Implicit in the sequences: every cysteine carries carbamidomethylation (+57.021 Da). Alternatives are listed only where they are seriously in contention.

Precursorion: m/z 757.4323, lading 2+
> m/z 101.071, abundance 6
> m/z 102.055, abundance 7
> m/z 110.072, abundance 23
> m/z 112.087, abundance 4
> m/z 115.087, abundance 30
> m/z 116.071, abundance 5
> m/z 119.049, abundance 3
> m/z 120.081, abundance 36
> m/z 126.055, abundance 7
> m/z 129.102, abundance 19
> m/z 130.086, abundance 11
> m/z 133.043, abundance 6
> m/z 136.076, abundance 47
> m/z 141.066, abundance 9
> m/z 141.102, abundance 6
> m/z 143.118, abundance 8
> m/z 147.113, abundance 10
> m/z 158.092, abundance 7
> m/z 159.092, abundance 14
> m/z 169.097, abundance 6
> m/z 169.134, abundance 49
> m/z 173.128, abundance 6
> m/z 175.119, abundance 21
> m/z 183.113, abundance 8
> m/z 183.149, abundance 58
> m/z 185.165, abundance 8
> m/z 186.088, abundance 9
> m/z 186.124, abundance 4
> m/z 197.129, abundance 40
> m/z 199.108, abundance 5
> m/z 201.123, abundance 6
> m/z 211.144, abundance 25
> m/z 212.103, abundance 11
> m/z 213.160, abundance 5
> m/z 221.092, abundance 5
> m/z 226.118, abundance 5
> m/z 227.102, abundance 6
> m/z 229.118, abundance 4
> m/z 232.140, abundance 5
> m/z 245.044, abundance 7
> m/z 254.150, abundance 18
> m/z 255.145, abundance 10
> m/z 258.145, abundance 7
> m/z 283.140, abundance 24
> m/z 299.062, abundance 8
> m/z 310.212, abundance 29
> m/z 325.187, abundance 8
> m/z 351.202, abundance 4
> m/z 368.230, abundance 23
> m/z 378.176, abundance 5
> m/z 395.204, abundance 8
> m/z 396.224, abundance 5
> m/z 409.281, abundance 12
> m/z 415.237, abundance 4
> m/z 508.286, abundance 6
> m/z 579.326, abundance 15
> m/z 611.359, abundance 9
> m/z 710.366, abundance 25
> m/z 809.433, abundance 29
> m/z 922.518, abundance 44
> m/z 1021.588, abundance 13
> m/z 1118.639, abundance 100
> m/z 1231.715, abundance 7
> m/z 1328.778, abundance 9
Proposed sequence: GGAPLPVLVMALYGR, 99%
Modified residues: none
Elemental formula: C70H116N18O17S
Theoretical neutral mass: 1512.8487 Da
Matched intensity: 49%
Cleavages seen: 12 of 14
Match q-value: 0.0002
Protein's organism: Rattus norvegicus
Neutral mass: 1512.850 Da
Ion assignments: 112.087 Imm-R-NH3; 136.076 Imm-Y; 158.092 a_3; 175.119 y_1; 186.088 b_3; 226.118 internal GAP; 232.140 y_2; 255.145 a_4; 283.140 b_4; 310.212 internal LPV; 368.230 a_5; 378.176 y_3-NH3; 395.204 y_3; 396.224 b_5; 409.281 internal PVLV; 415.237 internal LVMA; 508.286 y_4; 579.326 y_5; 611.359 internal PVLVMA; 710.366 y_6; 809.433 y_7; 922.518 y_8; 1021.588 y_9; 1118.639 y_10; 1231.715 y_11; 1328.778 y_12

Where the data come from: The sample originates from Rattus norvegicus. Recorded for this sample: method: nanoLC-MS/MS, data-dependent acquisition, label-free. The proteins had been digested by trypsin.